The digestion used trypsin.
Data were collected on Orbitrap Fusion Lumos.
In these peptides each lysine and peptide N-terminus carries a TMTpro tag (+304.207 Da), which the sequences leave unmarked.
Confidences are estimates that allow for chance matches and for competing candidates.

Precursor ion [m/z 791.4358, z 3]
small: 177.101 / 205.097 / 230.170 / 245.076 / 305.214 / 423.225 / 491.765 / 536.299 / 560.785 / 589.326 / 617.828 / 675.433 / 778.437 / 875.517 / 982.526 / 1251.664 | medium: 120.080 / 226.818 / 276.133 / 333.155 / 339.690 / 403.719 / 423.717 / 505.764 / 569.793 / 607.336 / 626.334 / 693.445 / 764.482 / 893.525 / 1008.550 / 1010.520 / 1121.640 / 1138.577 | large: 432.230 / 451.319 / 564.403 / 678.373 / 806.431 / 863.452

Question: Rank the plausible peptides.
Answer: SGSAAQGFQLLDEAELK
Assignment confidence: very high, 99%
Close rivals: nothing close

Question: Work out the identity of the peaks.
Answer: 120.080 = Imm-F, 177.101 = internal-GF-28, 205.097 = internal-GF, 245.076 = internal-DE, 276.133 = internal-FQ, 305.214 = cleaved tag, 333.155 = internal-QGF, 451.319 = y1, 536.299 = b3, 564.403 = y2, 589.326 = b4-18, 607.336 = b4, 675.433 = y3-18, 678.373 = b5, 693.445 = y3, 764.482 = y4, 778.437 = a6, 806.431 = b6, 863.452 = b7, 875.517 = y5-18, 893.525 = y5, 982.526 = a8, 1008.550 = y6, 1010.520 = b8, 1121.640 = y7, 1138.577 = b9, 1251.664 = b10

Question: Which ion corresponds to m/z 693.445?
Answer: The peak at m/z 693.445 comes from y3, that is, the last 3 residues (ELK), charge 1+.

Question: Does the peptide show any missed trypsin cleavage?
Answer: Zero missed sites.

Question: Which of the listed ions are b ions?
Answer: b3, b4, b5, b6, b7, b8, b9 and b10.

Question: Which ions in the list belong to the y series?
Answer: y1, y2, y3, y4, y5, y6 and y7.